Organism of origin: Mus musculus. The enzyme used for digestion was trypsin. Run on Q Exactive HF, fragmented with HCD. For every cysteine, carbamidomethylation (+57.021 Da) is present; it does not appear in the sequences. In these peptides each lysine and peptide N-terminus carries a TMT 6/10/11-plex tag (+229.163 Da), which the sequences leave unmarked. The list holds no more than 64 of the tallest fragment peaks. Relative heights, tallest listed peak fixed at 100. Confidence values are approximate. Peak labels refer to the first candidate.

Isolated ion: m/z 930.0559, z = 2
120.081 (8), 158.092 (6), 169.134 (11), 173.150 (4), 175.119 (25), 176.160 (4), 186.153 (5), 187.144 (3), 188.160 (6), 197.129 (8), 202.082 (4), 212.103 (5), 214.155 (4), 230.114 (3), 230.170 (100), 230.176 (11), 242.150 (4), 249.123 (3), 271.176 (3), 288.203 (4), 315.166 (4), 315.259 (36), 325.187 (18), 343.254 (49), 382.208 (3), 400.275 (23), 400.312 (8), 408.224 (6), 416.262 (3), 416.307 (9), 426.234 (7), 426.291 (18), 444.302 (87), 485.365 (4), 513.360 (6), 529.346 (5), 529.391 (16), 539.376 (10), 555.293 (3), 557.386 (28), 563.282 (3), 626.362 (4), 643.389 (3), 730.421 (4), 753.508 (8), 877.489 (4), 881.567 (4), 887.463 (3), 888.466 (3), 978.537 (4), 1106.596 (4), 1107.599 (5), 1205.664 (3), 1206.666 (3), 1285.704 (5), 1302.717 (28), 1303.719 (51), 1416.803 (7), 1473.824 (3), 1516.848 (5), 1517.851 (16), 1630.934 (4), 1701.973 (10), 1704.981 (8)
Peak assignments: [(175.119, "y1 +R"), (288.203, "y2 +I"), (416.262, "y3 +Q"), (529.346, "y4 +L"), (643.389, "y5 +N"), (730.421, "y6 +S"), (877.489, "y7 +F"), (978.537, "y8 +T"), (1106.596, "y9 +Q"), (1205.664, "y10 +V"), (1302.717, "y11 +P"), (1516.848, "y13 +TI"), (343.254, "b1 +I"), (444.302, "b2 +T"), (557.386, "b3 +I"), (753.508, "b5 +PV"), (881.567, "b6 +Q"), (158.092, "y1-17"), (271.176, "y2-17"), (626.362, "y5-17"), (426.291, "b2-18"), (539.376, "b3-18"), (315.259, "a1"), (416.307, "a2"), (529.391, "a3"), (169.134, "int. PV-28"), (197.129, "int. PV"), (202.082, "int. SN"), (212.103, "int. QT-18"), (214.155, "int. LQ-28"), (230.114, "int. QT"), (242.150, "int. LQ"), (249.123, "int. TF"), (315.166, "int. SNL"), (325.187, "int. PVQ"), (426.234, "int. PVQT"), (120.081, "Imm-F"), (230.170, "intact tag"), (1107.599, "y9 isotope"), (1206.666, "y10 isotope")]
Peptide candidates: {"ITIPVQTFSNLQIR": "firm"}
Modifications: only the fixed ones
Error: +5.0 ppm
Intensity explained: 74%
Cleavages seen: 13 of 13
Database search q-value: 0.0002
Species: Mus musculus